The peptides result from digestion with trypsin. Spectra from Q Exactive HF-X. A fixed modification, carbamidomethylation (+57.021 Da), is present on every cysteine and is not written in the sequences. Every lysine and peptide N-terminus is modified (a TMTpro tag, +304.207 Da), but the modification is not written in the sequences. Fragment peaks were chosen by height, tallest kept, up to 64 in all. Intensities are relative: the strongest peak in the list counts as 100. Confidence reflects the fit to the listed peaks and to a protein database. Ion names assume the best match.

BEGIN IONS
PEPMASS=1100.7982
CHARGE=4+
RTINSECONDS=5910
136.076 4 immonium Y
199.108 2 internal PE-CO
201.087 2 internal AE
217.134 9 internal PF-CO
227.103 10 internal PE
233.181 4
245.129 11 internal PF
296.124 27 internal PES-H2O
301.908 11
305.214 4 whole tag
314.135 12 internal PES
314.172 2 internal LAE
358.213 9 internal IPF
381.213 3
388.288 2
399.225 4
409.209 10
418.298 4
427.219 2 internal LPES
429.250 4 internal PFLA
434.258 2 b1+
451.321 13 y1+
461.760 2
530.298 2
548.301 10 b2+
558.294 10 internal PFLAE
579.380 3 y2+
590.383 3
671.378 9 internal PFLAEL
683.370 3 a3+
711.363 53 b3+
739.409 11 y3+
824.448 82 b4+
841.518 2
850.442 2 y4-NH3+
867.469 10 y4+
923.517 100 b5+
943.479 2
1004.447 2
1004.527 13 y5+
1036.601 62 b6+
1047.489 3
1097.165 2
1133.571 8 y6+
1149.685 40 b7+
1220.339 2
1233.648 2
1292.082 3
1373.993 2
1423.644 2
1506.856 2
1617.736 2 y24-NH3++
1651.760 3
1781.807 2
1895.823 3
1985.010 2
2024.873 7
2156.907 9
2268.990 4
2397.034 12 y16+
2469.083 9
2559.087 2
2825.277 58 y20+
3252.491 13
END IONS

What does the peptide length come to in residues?
Residue count: 31.

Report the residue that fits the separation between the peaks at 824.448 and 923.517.
The residue matching the gap of 99.069 is valine (V), residue mass 99.068.

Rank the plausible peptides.
ENYIVLLPESIPFLAELMEDECEEVEHQCQK
Confidence: 0.99
Competing matches: nothing close

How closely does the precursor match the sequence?
We calculate m/z 1100.7963, so the error is +1.8 ppm.

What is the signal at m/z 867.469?
The m/z 867.469 peak is y4+, meaning the last 4 residues (QCQK), charge 1+.

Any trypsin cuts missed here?
No site was missed.

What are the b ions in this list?
b1, b2, b3, b4, b5, b6 and b7.